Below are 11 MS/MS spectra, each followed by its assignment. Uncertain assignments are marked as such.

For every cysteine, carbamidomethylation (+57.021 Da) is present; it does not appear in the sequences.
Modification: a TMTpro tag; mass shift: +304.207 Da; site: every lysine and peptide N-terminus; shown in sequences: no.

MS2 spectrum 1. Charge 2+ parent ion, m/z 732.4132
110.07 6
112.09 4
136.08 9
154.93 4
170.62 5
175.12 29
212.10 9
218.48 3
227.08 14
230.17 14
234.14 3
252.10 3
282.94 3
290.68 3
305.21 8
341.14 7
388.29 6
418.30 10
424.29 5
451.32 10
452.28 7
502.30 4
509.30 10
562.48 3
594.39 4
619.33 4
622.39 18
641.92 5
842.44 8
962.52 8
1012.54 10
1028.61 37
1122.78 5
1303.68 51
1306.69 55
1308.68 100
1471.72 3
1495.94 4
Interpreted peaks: 175.12 (y1 +R); 502.30 (y4 +VVE); 842.44 (y7 +PNE); 1012.54 (y9 +GL); 452.28 (b1 +F); 509.30 (b2 +G); 622.39 (b3 +L); 962.52 (b6 +PNE); 424.29 (a1); 594.39 (a3); 341.14 (int. PNE); 112.09 (immonium R-17); 305.21 (tag ion)
Interpretation: FGLPNEVVER (medium)

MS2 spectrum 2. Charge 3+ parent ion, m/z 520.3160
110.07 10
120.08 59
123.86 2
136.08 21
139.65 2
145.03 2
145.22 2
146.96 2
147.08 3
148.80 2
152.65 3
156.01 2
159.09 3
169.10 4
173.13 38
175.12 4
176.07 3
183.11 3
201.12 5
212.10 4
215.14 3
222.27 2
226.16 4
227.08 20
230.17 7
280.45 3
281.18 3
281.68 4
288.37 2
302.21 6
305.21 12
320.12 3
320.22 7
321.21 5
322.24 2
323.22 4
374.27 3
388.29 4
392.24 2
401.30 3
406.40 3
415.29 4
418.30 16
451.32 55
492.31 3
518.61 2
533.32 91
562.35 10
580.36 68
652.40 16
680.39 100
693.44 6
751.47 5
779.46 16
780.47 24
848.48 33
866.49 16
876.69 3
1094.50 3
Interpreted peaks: 451.32 (y1 +K); 226.16 (y1^2+); 580.36 (y2 +E); 693.44 (y3 +I); 780.47 (y4 +S); 418.30 (b1 +L); 533.32 (b2 +D); 680.39 (b3 +F); 779.46 (b4 +V); 866.49 (b5 +S); 562.35 (y2-18); 281.68 (y2-18^2+); 848.48 (b5-18); 652.40 (a3); 751.47 (a4); 173.13 (int. SI-28); 183.11 (int. SI-18); 201.12 (int. SI); 120.08 (immonium F); 305.21 (tag ion)
Interpretation: LDFVSIEK (high)
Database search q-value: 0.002

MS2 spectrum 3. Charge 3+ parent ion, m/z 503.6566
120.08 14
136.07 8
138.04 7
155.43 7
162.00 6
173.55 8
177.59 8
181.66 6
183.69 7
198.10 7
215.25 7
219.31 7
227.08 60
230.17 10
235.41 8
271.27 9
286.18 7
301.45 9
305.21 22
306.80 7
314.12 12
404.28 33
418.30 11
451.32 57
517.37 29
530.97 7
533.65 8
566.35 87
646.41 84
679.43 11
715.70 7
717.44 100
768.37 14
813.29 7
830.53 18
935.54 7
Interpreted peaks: 451.32 (y1 +K); 566.35 (y2 +D); 679.43 (y3 +I); 404.28 (b1 +V); 517.37 (b2 +L); 646.41 (b3 +E); 717.44 (b4 +A); 830.53 (b5 +L); 305.21 (tag ion)
Interpretation: VLEALIDK (high)
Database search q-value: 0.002

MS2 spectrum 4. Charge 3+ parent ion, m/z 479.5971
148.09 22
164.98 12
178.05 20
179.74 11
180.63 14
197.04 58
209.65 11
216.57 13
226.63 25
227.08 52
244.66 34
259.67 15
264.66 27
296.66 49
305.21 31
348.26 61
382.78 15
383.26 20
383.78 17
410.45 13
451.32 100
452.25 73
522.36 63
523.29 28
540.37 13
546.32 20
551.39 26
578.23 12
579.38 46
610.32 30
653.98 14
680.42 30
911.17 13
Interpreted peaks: 451.32 (y1 +K); 522.36 (y2 +A); 579.38 (y3 +G); 680.42 (y4 +T); 452.25 (b1 +M(+15.99)); 523.29 (b2 +A); 610.32 (b3 +S); 546.32 (b3-64); 305.21 (tag ion)
Interpretation: M(+15.99)ASM(+15.99)TGAK (fairly high)
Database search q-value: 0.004

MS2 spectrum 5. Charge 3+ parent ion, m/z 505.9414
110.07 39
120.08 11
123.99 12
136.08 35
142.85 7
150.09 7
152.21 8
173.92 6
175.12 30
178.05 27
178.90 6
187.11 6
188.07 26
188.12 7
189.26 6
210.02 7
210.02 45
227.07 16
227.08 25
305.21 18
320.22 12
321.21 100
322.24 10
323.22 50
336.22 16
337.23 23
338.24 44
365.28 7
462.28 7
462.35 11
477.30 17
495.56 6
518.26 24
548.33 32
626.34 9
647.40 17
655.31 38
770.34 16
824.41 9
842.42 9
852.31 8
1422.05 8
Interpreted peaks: 175.12 (y1 +R); 518.26 (y4 +VED); 655.31 (y5 +H); 770.34 (y6 +D); 477.30 (b2 +AT); 548.33 (b3 +A); 647.40 (b4 +V); 110.07 (immonium H); 305.21 (tag ion)
Interpretation: ATAVVDHVEDR (fairly high)
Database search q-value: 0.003

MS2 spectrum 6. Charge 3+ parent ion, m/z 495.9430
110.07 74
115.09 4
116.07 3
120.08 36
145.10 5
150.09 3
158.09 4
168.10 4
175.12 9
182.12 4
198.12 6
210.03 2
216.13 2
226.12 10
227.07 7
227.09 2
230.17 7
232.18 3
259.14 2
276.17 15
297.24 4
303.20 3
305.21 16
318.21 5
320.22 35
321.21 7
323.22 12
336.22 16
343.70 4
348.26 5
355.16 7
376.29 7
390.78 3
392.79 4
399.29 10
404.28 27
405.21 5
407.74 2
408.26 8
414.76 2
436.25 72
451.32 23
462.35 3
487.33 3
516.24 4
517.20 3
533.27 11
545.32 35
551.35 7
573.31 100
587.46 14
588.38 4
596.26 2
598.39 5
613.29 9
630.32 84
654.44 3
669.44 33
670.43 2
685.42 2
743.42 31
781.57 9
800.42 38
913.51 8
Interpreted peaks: 175.12 (y1 +R); 276.17 (y2 +T); 405.21 (y3 +E); 533.27 (y4 +Q); 630.32 (y5 +P); 800.42 (y7 +GI); 913.51 (y8 +I); 436.25 (b1 +M); 573.31 (b2 +H); 343.70 (b3^2+ +I); 743.42 (b4 +G); 158.09 (y1-17); 259.14 (y2-17); 516.24 (y4-17); 613.29 (y5-17); 408.26 (a1); 545.32 (a2); 198.12 (int. PQ-28); 226.12 (int. PQ); 355.16 (int. PQE); 110.07 (immonium H); 305.21 (tag ion)
Interpretation: MHIGIPQETR (high)
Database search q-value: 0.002

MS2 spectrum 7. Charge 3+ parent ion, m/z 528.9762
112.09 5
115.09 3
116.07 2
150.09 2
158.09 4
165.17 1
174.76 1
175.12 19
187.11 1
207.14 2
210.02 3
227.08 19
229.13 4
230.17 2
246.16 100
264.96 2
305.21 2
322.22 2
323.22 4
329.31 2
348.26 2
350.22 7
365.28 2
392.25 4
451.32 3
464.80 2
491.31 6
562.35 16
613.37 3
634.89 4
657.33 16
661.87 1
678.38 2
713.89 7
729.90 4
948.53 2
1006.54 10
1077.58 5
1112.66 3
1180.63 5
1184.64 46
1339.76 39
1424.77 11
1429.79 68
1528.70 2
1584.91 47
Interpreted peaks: 175.12 (y1 +R); 246.16 (y2 +A); 657.33 (y6); 392.25 (b1 +S); 491.31 (b2 +V); 562.35 (b3 +A); 464.80 (b6^2+ +PLR); 1339.76 (b10); 158.09 (y1-17); 229.13 (y2-17); 1006.54 (y9-17); 1077.58 (y10-17); 661.87 (b10-17^2+); 1584.91 (precursor); 112.09 (immonium R-17); 305.21 (tag ion)
Interpretation: SVAPLRPAQDAR (fairly high)
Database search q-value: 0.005

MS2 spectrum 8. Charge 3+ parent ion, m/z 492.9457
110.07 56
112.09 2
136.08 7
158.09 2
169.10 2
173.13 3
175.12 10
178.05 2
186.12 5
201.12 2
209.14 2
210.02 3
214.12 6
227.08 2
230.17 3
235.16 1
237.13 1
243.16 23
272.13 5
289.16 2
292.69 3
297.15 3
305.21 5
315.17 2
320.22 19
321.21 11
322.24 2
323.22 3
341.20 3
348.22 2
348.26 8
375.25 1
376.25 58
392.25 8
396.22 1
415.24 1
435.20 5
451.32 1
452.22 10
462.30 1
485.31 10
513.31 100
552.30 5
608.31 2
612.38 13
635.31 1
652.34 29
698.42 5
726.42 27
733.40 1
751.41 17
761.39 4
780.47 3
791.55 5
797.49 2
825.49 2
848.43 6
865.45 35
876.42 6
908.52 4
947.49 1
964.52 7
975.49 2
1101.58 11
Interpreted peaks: 175.12 (y1 +R); 289.16 (y2 +N); 452.22 (y3 +Y); 652.34 (y5 +TV); 751.41 (y6 +V); 865.45 (y7 +N); 964.52 (y8 +V); 1101.58 (y9 +H); 376.25 (b1 +A); 513.31 (b2 +H); 612.38 (b3 +V); 726.42 (b4 +N); 825.49 (b5 +V); 158.09 (y1-17); 272.13 (y2-17); 435.20 (y3-17); 635.31 (y5-17); 733.40 (y6-18); 848.43 (y7-17); 947.49 (y8-17); 908.52 (b6-18); 348.26 (a1); 485.31 (a2); 698.42 (a4); 797.49 (a5); 173.13 (int. VT-28); 186.12 (int. VN-28); 201.12 (int. VT); 209.14 (int. HV-28); 214.12 (int. VN); 237.13 (int. HV); 297.15 (int. NVT-18); 315.17 (int. NVT); 110.07 (immonium H); 112.09 (immonium R-17); 136.08 (immonium Y); 305.21 (tag ion)
Interpretation: AHVNVTVYNR (high)
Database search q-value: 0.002

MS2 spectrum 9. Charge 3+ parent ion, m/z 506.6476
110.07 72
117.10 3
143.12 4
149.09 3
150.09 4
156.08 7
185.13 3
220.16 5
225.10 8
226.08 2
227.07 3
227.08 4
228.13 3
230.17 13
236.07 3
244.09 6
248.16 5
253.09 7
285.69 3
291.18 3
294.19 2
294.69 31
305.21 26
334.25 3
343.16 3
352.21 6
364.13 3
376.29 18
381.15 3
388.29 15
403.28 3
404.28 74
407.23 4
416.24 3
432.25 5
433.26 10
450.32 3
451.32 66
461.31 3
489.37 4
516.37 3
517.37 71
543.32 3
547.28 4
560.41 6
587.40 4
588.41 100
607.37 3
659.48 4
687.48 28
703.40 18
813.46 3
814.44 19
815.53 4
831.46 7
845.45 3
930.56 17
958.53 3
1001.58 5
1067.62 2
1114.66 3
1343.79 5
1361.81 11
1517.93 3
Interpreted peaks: 451.32 (y1 +K); 294.69 (y2^2+ +H); 703.40 (y3 +D); 352.21 (y3^2+); 831.46 (y4 +Q); 416.24 (y4^2+); 1001.58 (y6 +AV); 1114.66 (y7 +I); 404.28 (b1 +V); 517.37 (b2 +I); 588.41 (b3 +A); 687.48 (b4 +V); 815.53 (b5 +Q); 930.56 (b6 +D); 1067.62 (b7 +H); 813.46 (y4-18); 814.44 (y4-17); 407.23 (y4-18^2+); 376.29 (a1); 489.37 (a2); 560.41 (a3); 659.48 (a4); 1517.93 (precursor); 185.13 (int. IA); 225.10 (int. DH-28); 228.13 (int. VQ); 244.09 (int. QD); 253.09 (int. DH); 343.16 (int. VQD); 381.15 (int. QDH); 110.07 (immonium H); 305.21 (tag ion)
Interpretation: VIAVQDHK (fairly high)
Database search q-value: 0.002

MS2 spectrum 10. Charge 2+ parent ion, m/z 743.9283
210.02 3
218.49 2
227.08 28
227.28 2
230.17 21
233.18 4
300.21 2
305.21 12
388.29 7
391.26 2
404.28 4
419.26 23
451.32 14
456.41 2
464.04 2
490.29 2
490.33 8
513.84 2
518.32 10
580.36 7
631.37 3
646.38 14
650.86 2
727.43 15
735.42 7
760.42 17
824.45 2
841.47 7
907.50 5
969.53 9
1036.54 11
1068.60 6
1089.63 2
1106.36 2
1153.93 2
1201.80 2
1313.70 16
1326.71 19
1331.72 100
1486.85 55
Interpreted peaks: 451.32 (y1 +K); 580.36 (y2 +E); 727.43 (y3 +F); 841.47 (y4 +N); 969.53 (y5 +Q); 1068.60 (y6 +V); 419.26 (b1 +N); 518.32 (b2 +V); 646.38 (b3 +Q); 760.42 (b4 +N); 907.50 (b5 +F); 1036.54 (b6 +E); 824.45 (y4-17); 391.26 (a1); 490.33 (a2); 735.42 (precursor-17^2+); 1486.85 (precursor); 305.21 (tag ion)
Interpretation: NVQNFEK (fairly high)
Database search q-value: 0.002

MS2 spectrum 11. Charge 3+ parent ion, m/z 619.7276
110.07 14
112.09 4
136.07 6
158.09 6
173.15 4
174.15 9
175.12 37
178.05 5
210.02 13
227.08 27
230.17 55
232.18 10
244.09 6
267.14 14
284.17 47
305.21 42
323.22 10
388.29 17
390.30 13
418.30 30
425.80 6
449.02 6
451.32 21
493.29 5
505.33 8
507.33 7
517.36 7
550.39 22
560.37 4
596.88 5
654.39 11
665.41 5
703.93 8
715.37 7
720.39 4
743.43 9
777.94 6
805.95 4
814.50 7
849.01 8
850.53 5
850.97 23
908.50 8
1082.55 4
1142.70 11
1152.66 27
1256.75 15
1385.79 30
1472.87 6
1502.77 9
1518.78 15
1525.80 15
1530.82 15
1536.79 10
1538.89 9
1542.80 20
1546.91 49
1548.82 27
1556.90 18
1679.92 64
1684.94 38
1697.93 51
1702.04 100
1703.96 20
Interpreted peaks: 451.32 (y1 +K); 550.39 (y2 +V); 665.41 (y3 +D); 908.50 (y5 +EN); 418.30 (b1 +L); 517.36 (b2 +V); 596.88 (b5^2+ +KEN); 654.39 (b6^2+ +D); 703.93 (b7^2+ +V); 390.30 (a1); 305.21 (tag ion)
Interpretation: LVKENDVK (fairly high)
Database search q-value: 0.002

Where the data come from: Proteins were digested with trypsin. The instrument was Orbitrap Exploris 480. Peaks come from MaxQuant's processed lists, in which most multiply charged fragments are given as 1+.